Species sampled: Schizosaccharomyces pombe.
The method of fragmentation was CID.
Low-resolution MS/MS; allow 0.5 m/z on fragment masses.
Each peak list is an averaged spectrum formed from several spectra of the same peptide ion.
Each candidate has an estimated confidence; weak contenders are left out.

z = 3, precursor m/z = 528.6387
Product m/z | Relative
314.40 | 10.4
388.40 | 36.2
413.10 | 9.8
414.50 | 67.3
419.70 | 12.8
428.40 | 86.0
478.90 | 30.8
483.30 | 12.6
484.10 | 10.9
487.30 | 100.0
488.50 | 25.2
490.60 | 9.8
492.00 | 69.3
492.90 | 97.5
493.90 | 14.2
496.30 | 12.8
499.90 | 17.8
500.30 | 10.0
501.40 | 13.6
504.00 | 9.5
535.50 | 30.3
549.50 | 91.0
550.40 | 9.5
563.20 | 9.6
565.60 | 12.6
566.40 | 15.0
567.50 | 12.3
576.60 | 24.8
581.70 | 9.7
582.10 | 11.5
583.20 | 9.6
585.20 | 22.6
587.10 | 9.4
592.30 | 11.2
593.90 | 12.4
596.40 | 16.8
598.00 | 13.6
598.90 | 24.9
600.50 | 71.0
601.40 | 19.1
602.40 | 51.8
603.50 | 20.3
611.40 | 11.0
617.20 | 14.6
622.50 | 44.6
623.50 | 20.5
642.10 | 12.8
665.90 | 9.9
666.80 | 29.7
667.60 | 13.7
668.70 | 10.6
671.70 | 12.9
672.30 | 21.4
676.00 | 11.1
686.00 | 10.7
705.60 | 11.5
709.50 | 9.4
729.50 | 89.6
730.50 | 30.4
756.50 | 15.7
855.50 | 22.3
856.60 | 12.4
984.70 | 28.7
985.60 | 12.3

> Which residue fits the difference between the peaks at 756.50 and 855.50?
Gap: 99.00 | Match: valine (V) | Residue mass: 99.07

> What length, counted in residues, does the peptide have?
Length: 14 residues.

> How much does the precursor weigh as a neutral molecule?
The calculation (m/z − 1.00728) × 3 returns 1582.894 Da.

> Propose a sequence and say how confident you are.
AFRNIPGVEIVNVR - firm

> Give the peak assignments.
487.30 [y4+], 492.90 [b9++], 549.50 [b10++], 729.50 [y6+], 428.40 [b8++], 600.50 [y5+], 492.00 [y9++], 602.40 [b5+], 388.40 [y3+], 730.50 [y6+ isotope], 984.70 [b9+], 598.90 [b11++], 855.50 [b8+], 603.50 [b5+ isotope], 601.40 [y5+ isotope], 756.50 [b7+], 856.60 [b8+ isotope], 985.60 [b9+ isotope], 705.60 [b13++]

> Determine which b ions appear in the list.
b5, b7, b8, b9, b10, b11 and b13.

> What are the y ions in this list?
y3, y4, y5, y6 and y9.